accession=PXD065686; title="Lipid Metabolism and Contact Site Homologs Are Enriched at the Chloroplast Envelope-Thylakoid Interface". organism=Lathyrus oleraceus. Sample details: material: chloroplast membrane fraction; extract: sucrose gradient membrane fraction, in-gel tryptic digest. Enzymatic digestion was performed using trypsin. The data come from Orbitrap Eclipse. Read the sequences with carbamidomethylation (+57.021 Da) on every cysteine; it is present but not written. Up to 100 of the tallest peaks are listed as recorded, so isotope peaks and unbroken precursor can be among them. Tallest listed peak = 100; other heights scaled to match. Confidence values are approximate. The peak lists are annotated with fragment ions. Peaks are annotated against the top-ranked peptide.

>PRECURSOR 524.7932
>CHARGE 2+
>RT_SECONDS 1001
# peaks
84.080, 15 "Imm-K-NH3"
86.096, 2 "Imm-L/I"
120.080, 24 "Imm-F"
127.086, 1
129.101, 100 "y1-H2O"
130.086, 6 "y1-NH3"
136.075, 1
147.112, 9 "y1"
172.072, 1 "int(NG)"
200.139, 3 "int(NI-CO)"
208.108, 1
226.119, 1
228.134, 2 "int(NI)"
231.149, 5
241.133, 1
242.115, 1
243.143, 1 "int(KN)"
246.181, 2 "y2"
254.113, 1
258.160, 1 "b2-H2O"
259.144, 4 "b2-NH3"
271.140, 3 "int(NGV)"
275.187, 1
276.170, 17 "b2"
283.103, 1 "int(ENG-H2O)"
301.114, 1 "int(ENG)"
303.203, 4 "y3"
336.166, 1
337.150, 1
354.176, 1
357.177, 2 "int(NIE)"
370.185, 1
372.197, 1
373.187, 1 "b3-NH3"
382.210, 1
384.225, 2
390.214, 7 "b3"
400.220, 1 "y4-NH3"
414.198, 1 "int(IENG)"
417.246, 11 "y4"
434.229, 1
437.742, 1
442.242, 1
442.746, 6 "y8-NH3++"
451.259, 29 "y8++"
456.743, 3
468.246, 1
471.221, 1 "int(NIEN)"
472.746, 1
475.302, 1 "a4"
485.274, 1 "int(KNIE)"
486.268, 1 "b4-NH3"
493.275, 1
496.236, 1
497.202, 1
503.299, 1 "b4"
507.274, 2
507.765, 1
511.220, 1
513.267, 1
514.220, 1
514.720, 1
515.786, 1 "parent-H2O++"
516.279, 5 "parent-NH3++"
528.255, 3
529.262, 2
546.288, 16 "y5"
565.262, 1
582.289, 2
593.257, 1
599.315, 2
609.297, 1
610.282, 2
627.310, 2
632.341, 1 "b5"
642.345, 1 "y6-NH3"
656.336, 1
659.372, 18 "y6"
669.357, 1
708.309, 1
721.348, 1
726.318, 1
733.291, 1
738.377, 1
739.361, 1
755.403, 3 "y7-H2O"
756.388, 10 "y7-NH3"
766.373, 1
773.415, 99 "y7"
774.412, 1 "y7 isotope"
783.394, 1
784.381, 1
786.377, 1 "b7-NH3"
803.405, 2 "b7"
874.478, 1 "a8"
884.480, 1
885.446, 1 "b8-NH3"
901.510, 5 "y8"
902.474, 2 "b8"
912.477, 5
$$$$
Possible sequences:
1. FKNIENGVK | 99%
Mods: none | Chemical formula: C47H77N13O14 | Calculated monoisotopic mass: 1047.5713 Da | Precursor error: +0.5 ppm | Intensity explained: 87% | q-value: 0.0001